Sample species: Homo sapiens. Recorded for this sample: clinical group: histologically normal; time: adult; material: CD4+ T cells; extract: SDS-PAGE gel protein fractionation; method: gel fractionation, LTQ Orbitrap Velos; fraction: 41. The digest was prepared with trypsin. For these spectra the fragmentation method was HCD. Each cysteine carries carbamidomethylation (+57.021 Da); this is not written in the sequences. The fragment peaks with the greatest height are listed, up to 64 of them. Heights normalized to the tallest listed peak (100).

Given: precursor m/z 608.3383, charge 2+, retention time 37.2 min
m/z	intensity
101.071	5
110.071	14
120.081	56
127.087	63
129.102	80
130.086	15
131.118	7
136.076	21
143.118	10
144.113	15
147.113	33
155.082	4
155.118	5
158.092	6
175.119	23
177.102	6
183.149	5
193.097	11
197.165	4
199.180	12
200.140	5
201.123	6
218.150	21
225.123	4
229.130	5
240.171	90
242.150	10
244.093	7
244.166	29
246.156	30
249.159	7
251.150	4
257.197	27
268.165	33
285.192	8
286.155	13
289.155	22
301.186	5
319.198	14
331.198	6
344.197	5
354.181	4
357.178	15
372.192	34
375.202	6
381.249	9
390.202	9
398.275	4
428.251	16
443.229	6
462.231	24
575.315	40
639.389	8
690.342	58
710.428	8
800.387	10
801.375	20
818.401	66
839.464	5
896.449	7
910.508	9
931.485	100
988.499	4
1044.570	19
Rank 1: [Carbamyl]-KLLQDISEAR
Confidence in the match: confident
Molecular formula: C51H90N16O18; Monoisotopic mass: 1214.6619 Da; Explained intensity: 45%; Bond coverage: 9 of 9; From protein: E3 ubiquitin-protein ligase RNF213 (RNF213, Q63HN8); Position in protein: 1405-1414; Stretches of unproven order: none
Marked peaks:
931.485 y8
818.401 y7
690.342 y6
575.315 y5
268.165 b2-NH3
246.156 y2
257.197 a2
462.231 y4
175.119 y1
801.375 y7-NH3
1044.570 y9
144.113 a1
357.178 internal LQD
800.387 y7-H2O
242.150 internal LQ
381.249 b3-NH3
285.192 b2
244.093 internal QD
375.202 y3
201.123 internal IS
158.092 y1-NH3
101.071 Imm-Q
229.130 y2-NH3
398.275 b3